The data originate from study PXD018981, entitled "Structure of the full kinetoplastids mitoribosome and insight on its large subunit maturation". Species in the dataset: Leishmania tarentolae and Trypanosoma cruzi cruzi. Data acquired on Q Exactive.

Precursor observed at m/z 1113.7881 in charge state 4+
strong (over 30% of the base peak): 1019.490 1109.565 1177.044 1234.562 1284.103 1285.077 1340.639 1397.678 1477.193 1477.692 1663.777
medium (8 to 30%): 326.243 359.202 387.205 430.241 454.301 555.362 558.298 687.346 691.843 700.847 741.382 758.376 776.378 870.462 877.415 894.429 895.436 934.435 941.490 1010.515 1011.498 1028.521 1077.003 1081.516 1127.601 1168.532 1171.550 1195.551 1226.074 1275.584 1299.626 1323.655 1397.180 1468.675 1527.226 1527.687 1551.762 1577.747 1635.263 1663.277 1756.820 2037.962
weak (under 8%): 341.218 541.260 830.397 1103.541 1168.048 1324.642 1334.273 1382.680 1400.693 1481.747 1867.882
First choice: IIVQTGEEASVGDTVC(+57.02)LIVDEADGINSDEVKNWHAEGAAPSR
How sure: 99%
Alternative assignments: none
Elemental formula: C188H299N53O70S | Calculated mass: 4451.1187 Da | Precursor mass error: +1.0 ppm | Order not shown by the fragments: I1-V3, T5-E8, G12-D13, E21-A22, G24-I25, S27-D28, E29-V30, G37-A38, S41-R42
Peak labels:
359.202: y3
430.241: y4
558.298: y6
687.346: y7
758.376: y8
895.436: y9
1081.516: y10
541.260: y10++
1195.551: y11
1323.655: y12
1551.762: y14
776.378: y14++
877.415: y16++
1867.882: y17
934.435: y17++
2037.962: y19
1019.490: y19++
1077.003: y20++
1177.044: y22++
1234.562: y23++
1284.103: y24++
1340.639: y25++
1397.180: y26++
1477.193: y27++
1663.277: y31++
326.243: b3
454.301: b4
870.462: b8
941.490: b9
1028.521: b10
1127.601: b11
1299.626: b13
1400.693: b14
1397.678: b40+++
1168.048: y22-H2O++
1168.532: y22-NH3++
1275.584: y24-NH3++
1468.675: y27-NH3++
1010.515: b10-H2O
1011.498: b10-NH3
1382.680: b14-H2O
1481.747: b15-H2O
341.218: int(IVQ)
387.205: int(C(+57.02)LI)
1324.642: y12 isotope
1477.692: y27++ isotope
1663.777: y31++ isotope